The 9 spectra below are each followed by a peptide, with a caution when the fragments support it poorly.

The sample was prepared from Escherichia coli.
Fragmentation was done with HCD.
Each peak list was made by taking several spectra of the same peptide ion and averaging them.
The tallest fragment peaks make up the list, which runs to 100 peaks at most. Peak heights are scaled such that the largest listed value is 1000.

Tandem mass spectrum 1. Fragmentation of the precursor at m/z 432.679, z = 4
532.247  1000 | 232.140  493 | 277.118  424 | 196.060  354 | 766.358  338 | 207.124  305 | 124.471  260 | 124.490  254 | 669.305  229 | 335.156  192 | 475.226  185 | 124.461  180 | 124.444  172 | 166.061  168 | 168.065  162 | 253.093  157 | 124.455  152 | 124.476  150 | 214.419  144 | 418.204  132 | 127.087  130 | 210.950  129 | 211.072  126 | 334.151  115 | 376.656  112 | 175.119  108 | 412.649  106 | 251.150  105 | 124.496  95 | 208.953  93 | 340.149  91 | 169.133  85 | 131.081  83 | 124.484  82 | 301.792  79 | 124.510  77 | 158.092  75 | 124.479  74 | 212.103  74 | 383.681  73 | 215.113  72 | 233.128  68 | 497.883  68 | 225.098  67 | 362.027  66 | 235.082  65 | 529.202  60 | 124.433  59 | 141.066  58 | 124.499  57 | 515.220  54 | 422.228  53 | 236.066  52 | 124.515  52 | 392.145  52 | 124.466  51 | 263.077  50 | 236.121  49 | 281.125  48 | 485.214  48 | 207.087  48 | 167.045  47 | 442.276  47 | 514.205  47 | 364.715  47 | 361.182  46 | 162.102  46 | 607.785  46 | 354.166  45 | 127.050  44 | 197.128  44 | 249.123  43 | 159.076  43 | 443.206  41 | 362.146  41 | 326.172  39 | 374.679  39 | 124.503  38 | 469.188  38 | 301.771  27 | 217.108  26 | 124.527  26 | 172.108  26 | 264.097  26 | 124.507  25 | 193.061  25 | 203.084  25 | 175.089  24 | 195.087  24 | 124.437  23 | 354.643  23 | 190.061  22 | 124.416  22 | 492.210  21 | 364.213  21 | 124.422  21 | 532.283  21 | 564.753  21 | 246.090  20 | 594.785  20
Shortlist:
1) T(ph)AM(ox)NPVDHPHGGGEGR | 98%
Elemental formula: C66H103N24O27PS; Calculated mass: 1726.6883 Da; Order not shown by the fragments: T1-N4, P5-V6, D7-H8
Peak identities:
- 175.119: y1
- 232.140: y2
- 361.182: y3
- 418.204: y4
- 475.226: y5
- 532.247: y6
- 669.305: y7
- 335.156: y7++
- 766.358: y8
- 383.681: y8++
- 340.149: y10+++
- 607.785: y12++
- 158.092: y1-NH3
- 215.113: y2-NH3
- 515.220: y6-NH3
- 374.679: y8-H2O++
- 443.206: y9-H2O++

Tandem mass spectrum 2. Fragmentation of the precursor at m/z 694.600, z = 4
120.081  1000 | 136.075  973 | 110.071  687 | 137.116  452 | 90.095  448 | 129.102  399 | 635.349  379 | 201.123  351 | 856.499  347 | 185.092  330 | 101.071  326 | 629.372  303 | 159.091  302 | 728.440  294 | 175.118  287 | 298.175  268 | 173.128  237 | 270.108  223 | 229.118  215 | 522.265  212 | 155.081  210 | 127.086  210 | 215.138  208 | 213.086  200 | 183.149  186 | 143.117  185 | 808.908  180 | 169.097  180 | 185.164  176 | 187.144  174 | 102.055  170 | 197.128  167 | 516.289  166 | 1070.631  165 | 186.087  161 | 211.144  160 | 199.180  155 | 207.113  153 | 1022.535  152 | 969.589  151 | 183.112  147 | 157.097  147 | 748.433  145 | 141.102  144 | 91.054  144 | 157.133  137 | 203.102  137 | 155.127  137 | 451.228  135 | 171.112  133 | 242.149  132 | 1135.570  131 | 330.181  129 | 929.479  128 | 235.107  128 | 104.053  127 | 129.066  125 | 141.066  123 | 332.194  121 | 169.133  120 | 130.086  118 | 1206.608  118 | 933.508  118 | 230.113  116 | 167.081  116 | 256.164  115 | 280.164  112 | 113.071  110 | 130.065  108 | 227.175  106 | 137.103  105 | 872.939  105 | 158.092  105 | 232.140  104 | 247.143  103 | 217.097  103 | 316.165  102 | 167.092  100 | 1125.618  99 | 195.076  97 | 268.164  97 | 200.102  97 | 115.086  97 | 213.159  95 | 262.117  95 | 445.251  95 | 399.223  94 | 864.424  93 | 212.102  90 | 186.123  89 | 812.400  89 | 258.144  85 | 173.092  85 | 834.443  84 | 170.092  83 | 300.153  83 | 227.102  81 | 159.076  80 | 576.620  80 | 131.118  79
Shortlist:
1) LMRHRGPDWSGIYASDNAILAHER(+10) | 90%
Elemental formula: C114[13C]6H185N35[15N]4O35S; Calculated mass: 2774.3699 Da; Order not shown by the fragments: L1-R3, H4-Y13, N17-A18, H22-R24
Peak identities:
- 451.228: y3
- 522.265: y4
- 635.349: y5
- 748.433: y6
- 933.508: y8
- 1135.570: y10
- 1206.608: y11
- 201.123: b3++
- 864.424: b15++
- 576.620: b15+++
- 812.400: b14-NH3++
- 258.144: int. SGI
- 270.108: int. GPD
- 102.055: imm E
- 104.053: imm M
- 110.071: imm H
- 136.075: imm Y
- 159.091: imm W

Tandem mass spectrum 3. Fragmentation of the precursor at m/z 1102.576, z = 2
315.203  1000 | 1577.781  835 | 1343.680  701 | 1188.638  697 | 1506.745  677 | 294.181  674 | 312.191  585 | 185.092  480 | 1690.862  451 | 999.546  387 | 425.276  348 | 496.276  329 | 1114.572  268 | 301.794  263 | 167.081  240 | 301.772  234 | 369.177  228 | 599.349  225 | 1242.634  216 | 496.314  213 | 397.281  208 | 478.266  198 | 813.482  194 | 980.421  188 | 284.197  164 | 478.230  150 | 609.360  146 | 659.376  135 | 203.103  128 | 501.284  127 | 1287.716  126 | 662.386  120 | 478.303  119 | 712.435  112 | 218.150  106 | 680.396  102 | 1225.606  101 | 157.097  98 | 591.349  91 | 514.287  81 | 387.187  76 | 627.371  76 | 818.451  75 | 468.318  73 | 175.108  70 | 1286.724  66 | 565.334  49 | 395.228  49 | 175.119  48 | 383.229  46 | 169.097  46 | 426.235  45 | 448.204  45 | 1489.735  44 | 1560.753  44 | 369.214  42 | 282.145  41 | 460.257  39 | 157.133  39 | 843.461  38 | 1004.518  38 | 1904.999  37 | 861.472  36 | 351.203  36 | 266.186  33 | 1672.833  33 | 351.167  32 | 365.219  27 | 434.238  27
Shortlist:
1) TTPSI(me)IAYTQDGETLVGQPAK | 99%
Elemental formula: C97H158N24O34; Calculated mass: 2203.1372 Da; Order not shown by the fragments: G12-E13, V16-Q18, A20-K21
Peak identities:
- 218.150: y2
- 315.203: y3
- 599.349: y6
- 712.435: y7
- 813.482: y8
- 999.546: y10
- 1114.572: y11
- 1242.634: y12
- 1343.680: y13
- 1506.745: y14
- 1577.781: y15
- 1690.862: y16
- 1904.999: y18
- 203.103: b2
- 387.187: b4
- 514.287: b5
- 627.371: b6
- 861.472: b8
- 426.235: y4-NH3
- 1225.606: y12-NH3
- 1560.753: y15-NH3
- 185.092: b2-H2O
- 282.145: b3-H2O
- 369.177: b4-H2O
- 496.276: b5-H2O
- 609.360: b6-H2O
- 680.396: b7-H2O
- 843.461: b8-H2O
- 175.108: a2
- 157.097: int. VG
- 169.097: int. PA
- 294.181: int. PSI(me)-H2O
- 312.191: int. PSI(me)
- 425.276: int. PSI(me)I
- 496.314: int. PSI(me)IA
- 659.376: int. PSI(me)IAY

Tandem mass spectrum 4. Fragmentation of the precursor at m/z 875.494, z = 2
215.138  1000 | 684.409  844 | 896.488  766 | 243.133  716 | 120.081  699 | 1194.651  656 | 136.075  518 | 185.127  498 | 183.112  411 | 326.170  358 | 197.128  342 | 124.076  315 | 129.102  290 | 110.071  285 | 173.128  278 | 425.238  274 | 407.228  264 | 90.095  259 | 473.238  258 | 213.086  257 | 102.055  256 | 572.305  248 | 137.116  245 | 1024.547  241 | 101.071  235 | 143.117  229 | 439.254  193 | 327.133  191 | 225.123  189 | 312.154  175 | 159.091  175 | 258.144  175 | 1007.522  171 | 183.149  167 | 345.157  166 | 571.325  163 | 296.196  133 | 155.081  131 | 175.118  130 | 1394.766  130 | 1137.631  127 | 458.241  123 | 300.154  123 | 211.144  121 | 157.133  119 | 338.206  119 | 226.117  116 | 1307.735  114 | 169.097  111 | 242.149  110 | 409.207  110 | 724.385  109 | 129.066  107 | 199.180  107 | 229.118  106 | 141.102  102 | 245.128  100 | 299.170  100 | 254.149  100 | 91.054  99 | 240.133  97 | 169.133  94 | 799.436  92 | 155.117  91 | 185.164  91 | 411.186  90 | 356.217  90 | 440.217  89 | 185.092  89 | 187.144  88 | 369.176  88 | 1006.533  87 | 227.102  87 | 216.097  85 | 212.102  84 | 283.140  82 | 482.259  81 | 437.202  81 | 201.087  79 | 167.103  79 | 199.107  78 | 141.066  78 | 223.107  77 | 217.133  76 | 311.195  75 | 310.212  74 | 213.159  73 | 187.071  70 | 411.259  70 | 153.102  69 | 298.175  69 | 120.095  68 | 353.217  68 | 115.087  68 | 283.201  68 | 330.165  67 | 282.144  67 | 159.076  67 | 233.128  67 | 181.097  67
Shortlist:
1) ELLSIGIQPDILIC(cam)R(+10) | 99%
Elemental formula: C71[13C]6H134N16[15N]4O23S; Calculated mass: 1748.9734 Da; Order not shown by the fragments: E1-L2
Peak identities:
- 185.127: y1
- 345.157: y2
- 458.241: y3
- 571.325: y4
- 684.409: y5
- 799.436: y6
- 896.488: y7
- 1024.547: y8
- 1137.631: y9
- 1194.651: y10
- 1307.735: y11
- 1394.766: y12
- 243.133: b2
- 356.217: b3
- 1006.533: y8-H2O
- 1007.522: y8-NH3
- 225.123: b2-H2O
- 338.206: b3-H2O
- 425.238: b4-H2O
- 102.055: a1
- 215.138: a2
- 240.133: int. SIG-H2O
- 258.144: int. SIG
- 299.170: int. GIQ
- 326.170: int. PDI
- 439.254: int. PDIL
- 101.071: imm Q

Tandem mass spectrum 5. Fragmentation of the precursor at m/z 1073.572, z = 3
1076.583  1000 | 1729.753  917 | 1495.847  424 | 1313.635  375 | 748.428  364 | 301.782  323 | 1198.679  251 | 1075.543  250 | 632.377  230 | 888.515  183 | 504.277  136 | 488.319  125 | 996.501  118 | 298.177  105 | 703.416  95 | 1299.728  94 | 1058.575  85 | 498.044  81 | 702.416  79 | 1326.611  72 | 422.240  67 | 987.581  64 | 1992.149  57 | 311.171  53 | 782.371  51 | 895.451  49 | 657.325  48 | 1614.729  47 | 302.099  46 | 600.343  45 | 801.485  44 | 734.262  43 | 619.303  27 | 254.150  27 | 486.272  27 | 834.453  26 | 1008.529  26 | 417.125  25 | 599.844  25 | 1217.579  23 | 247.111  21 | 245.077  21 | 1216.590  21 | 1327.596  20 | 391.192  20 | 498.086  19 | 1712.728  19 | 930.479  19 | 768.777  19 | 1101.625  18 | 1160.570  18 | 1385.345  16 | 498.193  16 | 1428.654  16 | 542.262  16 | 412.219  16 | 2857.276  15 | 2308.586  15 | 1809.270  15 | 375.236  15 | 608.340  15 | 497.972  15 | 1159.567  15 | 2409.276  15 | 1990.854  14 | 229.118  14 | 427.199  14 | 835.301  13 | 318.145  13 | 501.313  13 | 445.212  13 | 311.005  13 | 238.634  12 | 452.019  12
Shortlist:
1) VLPELNGKLT(ph)GM(ox)AFRVPTPNVSVVDLTVR | 60%
2) VLPELNGKLTGM(ox)AFRVPT(ph)PNVSVVDLTVR | 25%
The site of the modification is ambiguous.
Peak identities, taking the likeliest candidate:
- 375.236: y3
- 488.319: y4
- 702.416: y6
- 801.485: y7
- 888.515: y8
- 987.581: y9
- 1101.625: y10
- 1198.679: y11
- 599.844: y11++
- 1299.728: y12
- 1495.847: y14
- 748.428: y14++
- 298.177: int. VPT
- 311.171: int. PNV
- 412.219: int. TPNV

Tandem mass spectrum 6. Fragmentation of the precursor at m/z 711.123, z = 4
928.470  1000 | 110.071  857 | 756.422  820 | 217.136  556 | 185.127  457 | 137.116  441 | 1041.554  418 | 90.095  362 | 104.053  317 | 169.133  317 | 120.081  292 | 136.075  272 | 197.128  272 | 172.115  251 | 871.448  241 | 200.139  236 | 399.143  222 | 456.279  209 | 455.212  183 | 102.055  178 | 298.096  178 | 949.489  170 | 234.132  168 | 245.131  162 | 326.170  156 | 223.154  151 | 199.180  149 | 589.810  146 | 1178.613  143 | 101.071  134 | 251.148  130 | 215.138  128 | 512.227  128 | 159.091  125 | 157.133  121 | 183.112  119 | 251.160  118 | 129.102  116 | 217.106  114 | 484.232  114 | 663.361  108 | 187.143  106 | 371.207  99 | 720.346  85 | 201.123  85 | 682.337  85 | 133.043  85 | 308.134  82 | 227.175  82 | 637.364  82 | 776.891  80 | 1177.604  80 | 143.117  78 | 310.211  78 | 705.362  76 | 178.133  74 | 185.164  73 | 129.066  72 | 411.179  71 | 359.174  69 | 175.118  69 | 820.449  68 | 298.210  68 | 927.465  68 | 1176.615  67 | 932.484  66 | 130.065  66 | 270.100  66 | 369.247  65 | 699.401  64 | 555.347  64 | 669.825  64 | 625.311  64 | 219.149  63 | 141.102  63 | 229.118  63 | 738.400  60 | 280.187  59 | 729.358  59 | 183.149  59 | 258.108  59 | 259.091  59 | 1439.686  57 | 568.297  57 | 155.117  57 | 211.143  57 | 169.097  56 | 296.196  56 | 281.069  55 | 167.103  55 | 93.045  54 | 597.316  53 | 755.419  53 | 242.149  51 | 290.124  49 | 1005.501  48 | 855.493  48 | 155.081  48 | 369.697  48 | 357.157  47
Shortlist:
1) MLNK(+8)PVEELNIITC(cm)HLGNGGSVSAIR(+10) | 99%
Elemental formula: C108[13C]12H203N29[15N]6O39S2; Calculated mass: 2840.4644 Da; Order not shown by the fragments: M1-L2, K4-E7, L9-N10, C14-N18, G20-S21
Peak identities:
- 185.127: y1
- 298.210: y2
- 369.247: y3
- 456.279: y4
- 555.347: y5
- 699.401: y7
- 756.422: y8
- 669.825: y13++
- 1439.686: y14
- 720.346: y14++
- 776.891: y15++
- 245.131: b2
- 359.174: b3
- 820.449: b7
- 949.489: b8
- 1176.615: b10
- 217.136: a2
- 326.170: int. PVE
- 455.212: int. PVEE
- 568.297: int. PVEEL
- 682.337: int. PVEELN
- 102.055: imm E
- 104.053: imm M
- 110.071: imm H
- 1177.604: b10 M+1

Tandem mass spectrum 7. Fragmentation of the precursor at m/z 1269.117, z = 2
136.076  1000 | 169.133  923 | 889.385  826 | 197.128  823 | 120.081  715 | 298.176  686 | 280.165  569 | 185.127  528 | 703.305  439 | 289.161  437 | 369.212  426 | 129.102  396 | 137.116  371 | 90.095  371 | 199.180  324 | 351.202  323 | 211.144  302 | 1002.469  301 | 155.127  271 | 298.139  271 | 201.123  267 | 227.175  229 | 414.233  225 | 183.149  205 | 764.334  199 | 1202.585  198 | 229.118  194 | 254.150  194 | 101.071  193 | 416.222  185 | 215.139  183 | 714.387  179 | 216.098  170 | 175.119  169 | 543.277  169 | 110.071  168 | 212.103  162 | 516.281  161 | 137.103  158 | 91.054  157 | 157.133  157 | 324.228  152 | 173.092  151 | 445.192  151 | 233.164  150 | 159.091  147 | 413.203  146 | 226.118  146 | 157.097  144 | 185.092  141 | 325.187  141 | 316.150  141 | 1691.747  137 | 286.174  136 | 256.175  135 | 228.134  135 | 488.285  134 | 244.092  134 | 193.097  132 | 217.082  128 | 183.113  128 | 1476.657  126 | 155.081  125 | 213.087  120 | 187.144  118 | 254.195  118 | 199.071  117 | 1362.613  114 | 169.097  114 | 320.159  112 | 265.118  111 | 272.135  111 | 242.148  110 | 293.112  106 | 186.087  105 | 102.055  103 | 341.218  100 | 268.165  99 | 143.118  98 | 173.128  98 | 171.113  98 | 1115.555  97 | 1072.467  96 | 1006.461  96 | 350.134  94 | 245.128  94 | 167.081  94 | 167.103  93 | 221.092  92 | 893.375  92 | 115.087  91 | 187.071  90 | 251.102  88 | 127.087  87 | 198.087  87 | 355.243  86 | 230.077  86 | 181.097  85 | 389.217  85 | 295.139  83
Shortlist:
1) IIPVT(cam)AFSQNC(cam)SLIWC(cam)EQTR(cam) | 60%
Peak identities:
- 227.175: b2
- 324.228: b3
- 316.150: y2-NH3
- 199.180: a2
- 101.071: imm Q
- 102.055: imm E
- 120.081: imm F
- 159.091: imm W

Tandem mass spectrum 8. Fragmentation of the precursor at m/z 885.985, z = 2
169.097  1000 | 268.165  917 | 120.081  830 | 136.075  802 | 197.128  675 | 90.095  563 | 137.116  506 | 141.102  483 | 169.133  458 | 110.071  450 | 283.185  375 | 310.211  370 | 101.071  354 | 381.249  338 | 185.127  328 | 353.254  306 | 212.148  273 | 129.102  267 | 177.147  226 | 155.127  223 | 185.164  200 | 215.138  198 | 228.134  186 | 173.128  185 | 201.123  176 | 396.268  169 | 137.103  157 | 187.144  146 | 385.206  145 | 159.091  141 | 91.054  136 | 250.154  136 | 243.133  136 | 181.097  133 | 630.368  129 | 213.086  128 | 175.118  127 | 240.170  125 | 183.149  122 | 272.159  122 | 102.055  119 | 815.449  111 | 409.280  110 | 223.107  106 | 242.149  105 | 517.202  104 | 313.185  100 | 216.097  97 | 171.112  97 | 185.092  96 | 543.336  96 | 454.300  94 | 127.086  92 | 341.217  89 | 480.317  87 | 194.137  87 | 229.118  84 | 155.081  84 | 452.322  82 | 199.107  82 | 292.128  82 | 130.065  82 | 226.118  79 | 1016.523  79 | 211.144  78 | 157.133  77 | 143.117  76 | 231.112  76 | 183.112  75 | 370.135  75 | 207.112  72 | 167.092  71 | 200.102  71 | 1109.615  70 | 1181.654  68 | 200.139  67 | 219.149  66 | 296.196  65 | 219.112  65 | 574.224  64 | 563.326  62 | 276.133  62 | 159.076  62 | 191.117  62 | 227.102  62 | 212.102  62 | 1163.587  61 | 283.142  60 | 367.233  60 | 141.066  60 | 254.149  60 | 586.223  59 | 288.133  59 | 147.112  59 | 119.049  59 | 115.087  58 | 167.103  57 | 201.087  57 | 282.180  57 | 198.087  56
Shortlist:
1) APVIVQFSNGGASFIAGK(+8) | 99%
Elemental formula: C75[13C]6H127N19[15N]2O23; Calculated mass: 1769.9556 Da; Order not shown by the fragments: A1-P2, S8-N9, G10-A12
Peak identities:
- 155.127: y1
- 212.148: y2
- 283.185: y3
- 396.268: y4
- 543.336: y5
- 630.368: y6
- 815.449: y9
- 1016.523: y11
- 1163.587: y12
- 169.097: b2
- 268.165: b3
- 381.249: b4
- 480.317: b5
- 137.116: y1-H2O
- 194.137: y2-H2O
- 250.154: b3-H2O
- 141.102: a2
- 240.170: a3
- 353.254: a4
- 452.322: a5
- 198.087: int. GAS-H2O
- 216.097: int. GAS
- 242.149: int. IAG
- 310.211: int. PVI
- 341.217: int. IVQ
- 409.280: int. PVIV
- 101.071: imm Q
- 120.081: imm F

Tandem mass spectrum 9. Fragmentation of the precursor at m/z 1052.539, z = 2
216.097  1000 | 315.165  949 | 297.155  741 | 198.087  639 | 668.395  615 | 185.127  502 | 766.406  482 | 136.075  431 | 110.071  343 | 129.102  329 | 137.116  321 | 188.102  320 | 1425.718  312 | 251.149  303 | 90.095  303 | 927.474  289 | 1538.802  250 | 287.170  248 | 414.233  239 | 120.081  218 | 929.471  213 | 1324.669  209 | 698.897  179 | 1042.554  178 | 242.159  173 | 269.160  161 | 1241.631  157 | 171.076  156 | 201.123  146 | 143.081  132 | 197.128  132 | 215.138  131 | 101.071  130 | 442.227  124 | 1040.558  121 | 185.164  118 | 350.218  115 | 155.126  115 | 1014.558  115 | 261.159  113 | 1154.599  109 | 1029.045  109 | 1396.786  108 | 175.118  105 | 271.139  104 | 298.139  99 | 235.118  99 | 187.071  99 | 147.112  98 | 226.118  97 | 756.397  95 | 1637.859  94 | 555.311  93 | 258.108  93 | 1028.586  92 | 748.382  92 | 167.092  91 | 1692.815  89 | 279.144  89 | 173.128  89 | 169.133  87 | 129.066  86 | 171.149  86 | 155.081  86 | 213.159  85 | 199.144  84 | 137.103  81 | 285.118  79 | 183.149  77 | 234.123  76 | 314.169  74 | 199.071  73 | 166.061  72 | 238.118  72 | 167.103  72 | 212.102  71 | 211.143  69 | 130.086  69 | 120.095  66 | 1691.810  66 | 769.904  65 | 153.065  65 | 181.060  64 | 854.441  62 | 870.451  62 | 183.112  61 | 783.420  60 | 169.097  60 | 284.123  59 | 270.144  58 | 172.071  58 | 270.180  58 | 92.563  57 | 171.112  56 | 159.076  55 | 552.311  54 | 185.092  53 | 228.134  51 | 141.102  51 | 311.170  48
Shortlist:
1) NTVVIMT(cam)SNLGSDLIQER(cam) | 60%
Peak identities:
- 216.097: b2
- 315.165: b3
- 414.233: b4
- 198.087: b2-H2O
- 199.071: b2-NH3
- 297.155: b3-H2O
- 298.139: b3-NH3
- 188.102: a2
- 287.170: a3
- 101.071: imm Q